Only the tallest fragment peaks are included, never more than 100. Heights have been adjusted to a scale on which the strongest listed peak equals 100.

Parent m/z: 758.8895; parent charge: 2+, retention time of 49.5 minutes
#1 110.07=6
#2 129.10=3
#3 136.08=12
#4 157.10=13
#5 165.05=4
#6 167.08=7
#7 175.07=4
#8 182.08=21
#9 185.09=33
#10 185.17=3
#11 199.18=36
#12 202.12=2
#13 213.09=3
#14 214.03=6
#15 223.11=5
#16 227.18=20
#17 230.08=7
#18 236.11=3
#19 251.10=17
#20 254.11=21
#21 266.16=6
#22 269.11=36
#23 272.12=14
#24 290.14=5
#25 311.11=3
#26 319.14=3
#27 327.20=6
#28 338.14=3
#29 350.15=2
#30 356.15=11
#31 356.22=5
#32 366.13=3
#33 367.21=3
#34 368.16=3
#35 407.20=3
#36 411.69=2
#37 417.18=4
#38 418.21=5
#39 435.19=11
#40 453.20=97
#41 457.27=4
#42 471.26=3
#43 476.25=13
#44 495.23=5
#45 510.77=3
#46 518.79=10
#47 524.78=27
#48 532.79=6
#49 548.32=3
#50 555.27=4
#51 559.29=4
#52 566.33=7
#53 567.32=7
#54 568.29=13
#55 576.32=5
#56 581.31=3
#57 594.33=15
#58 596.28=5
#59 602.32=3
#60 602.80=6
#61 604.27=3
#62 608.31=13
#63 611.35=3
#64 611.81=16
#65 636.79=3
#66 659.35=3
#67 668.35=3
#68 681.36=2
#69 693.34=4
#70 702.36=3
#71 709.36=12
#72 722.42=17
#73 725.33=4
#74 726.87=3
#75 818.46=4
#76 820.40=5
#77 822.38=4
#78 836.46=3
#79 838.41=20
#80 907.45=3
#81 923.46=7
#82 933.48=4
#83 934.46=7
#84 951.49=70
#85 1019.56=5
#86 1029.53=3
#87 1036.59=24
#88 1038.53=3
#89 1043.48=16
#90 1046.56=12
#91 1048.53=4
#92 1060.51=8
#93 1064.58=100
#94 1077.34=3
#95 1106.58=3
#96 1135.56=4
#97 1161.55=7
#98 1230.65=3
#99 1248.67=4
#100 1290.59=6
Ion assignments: y1 +Y 182.08 | y2 +S 269.11 | y3 +S 356.15 | y4 +P 453.20 | y8 923.46 | y9 +H 1060.51 | y10 +T 1161.55 | y11 +E 1290.59 | b2 +LL 227.18 | b3 +E 356.22 | b4 +T 457.27 | b5 +H 594.33 | b6 +K 722.42 | b7 +N 836.46 | b8 +D 951.49 | b8²⁺ 476.25 | b9 +I 1064.58 | b9²⁺ 532.79 | b11 +PS 1248.67 | b12²⁺ +S 668.35 | y2-H2O 251.10 | y3-H2O 338.14 | y4-H2O 435.19 | y9-NH3 1043.48 | y11-H2O²⁺ 636.79 | y12-H2O²⁺ 693.34 | b5-H2O 576.32 | b7-H2O 818.46 | b8-H2O 933.48 | b8-NH3 934.46 | b11-H2O 1230.65 | b12-H2O²⁺ 659.35 | a2 199.18 | a5 566.33 | a9 1036.59 | internal-PS-CO 157.10 | internal-PS-H2O 167.08 | internal-SS 175.07 | internal-PS 185.09 | internal-PSS-H2O 254.11 | internal-PSS 272.12 | internal-ETH-H2O 350.15 | internal-THK 367.21 | internal-ETH 368.16 | internal-KNDI 471.26 | internal-HKND 495.23 | Imm-H 110.07 | Imm-Y 136.08
Potential peptides:
1) LLETHKNDIPSSY (high)
Modified residues: none | Elemental formula: C67H105N17O23 | Precursor mass error: +5.0 ppm | Source protein: Exportin-2 (CSE1L, P55060) | Order not shown by the fragments: none

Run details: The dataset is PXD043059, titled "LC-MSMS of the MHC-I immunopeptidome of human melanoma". The sample was prepared from Homo sapiens. Recorded for this sample: extract: MHC class I immunoprecipitated peptides. No protease was added before measurement. MS instrument: orbitrap.